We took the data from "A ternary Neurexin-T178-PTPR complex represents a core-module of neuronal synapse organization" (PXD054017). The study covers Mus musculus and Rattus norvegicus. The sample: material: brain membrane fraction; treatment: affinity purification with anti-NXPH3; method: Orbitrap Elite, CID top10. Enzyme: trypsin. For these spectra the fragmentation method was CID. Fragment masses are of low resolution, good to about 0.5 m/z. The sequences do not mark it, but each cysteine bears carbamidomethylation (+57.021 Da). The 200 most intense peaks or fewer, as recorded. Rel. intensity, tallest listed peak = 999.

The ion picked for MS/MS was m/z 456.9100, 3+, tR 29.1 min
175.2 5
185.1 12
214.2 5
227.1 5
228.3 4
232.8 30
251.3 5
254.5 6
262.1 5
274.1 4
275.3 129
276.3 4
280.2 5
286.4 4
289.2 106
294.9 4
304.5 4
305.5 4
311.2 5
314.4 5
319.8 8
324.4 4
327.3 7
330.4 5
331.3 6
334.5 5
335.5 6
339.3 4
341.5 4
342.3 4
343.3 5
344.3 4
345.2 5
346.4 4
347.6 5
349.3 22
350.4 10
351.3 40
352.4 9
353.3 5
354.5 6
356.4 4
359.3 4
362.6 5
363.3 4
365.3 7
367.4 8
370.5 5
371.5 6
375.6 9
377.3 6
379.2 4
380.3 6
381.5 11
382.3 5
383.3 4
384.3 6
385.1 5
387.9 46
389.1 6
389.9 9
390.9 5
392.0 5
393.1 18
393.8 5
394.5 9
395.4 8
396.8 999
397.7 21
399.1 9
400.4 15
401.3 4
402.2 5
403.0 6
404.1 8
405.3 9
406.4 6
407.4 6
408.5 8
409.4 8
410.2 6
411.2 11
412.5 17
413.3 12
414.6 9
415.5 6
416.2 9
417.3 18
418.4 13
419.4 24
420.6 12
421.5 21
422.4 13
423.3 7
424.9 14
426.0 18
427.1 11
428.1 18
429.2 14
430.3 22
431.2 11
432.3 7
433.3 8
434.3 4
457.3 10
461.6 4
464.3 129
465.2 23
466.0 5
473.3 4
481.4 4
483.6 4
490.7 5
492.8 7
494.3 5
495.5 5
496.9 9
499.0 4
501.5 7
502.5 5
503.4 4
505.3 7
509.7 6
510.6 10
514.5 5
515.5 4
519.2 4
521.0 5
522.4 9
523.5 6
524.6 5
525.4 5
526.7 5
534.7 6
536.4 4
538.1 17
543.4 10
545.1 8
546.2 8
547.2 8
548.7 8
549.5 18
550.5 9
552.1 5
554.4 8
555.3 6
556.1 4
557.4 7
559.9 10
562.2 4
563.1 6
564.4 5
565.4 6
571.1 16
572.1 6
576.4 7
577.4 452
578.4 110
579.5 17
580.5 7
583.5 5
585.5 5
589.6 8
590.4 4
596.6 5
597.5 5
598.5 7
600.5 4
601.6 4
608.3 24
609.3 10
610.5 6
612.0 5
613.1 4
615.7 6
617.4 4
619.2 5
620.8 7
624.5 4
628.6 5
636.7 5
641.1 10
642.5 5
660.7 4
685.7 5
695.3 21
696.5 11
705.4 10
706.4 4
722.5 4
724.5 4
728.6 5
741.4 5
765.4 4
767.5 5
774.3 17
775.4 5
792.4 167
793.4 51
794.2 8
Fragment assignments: 349.3 y3 +SSR | 608.3 y5 +CV | 695.3 y6 +S | 792.4 y7 +P | 396.8 y7 2+ | 351.3 b3 +RGH | 464.3 b4 +L | 232.8 b4 2+ | 577.4 b5 +I | 289.2 b5 2+ | 430.3 y4-H2O | 387.9 y7-H2O 2+ | 352.4 b3 iso1 | 465.2 b4 iso1 | 609.3 y5 iso1 | 696.5 y6 iso1 | 793.4 y7 iso1
Peptide call: RGHLIPSCVSSR (99%)
Chemical formula: C56H97N21O17S
Precursor mass error: -0.8 ppm
Matched intensity: 59%
Bond coverage: 6 of 11
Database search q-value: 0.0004
Stretches of unproven order: R1-H3, C8-V9, S10-R12